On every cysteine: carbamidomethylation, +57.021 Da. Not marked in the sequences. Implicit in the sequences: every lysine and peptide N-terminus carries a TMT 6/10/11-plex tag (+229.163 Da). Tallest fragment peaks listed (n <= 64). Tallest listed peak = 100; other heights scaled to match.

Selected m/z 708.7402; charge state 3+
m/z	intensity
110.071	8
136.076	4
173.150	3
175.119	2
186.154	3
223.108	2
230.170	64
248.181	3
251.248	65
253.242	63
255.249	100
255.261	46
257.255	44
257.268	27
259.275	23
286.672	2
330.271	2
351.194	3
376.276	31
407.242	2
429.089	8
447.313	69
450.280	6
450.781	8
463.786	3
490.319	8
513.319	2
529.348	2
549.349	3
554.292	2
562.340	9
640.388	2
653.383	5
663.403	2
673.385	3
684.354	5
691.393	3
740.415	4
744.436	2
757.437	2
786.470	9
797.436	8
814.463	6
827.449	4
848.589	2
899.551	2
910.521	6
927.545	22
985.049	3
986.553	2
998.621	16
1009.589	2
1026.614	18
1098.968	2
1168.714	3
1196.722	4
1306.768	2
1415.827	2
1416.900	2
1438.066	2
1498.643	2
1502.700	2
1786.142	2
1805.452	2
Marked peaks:
376.276  y1+
490.319  y2+
653.383  y3+
740.415  y4+
827.449  y5+
286.672  b3++
351.194  b4++
814.463  b5+
927.545  b6+
1026.614  b7+
1196.722  b9+
684.354  b4-NH3+
797.436  b5-NH3+
910.521  b6-NH3+
1009.589  b7-NH3+
640.388  b10-H2O++
786.470  a5+
899.551  a6+
998.621  a7+
136.076  imm Y
230.170  intact tag
Interpretation: ADRELIVVATSSYNK
ID confidence: 0.99
Mods: only the fixed ones
Elemental formula: C88[13C]8H160N22[15N]2O29
Mass error: -0.2 ppm
Intensity explained: 29%
Cleavages seen: 11 of 14
Source protein: Si:ch211-175m2.5 (A0A3Q2DFW1)
Location: 110-124
Protein's organism: Cyprinodon variegatus
Neutral mass: 2123.199 Da

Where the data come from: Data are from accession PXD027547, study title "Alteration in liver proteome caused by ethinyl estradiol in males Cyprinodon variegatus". Sample species: Cyprinodon variegatus. Sample details: run type: fraction series; material: liver; sex: male; TMT mix: 5 ethinyl estradiol 100 ng/L pools and 5 solvent control (DMSO) pools; time: 7 days exposure. Protease: trypsin. The spectra were recorded on LTQ Orbitrap Elite.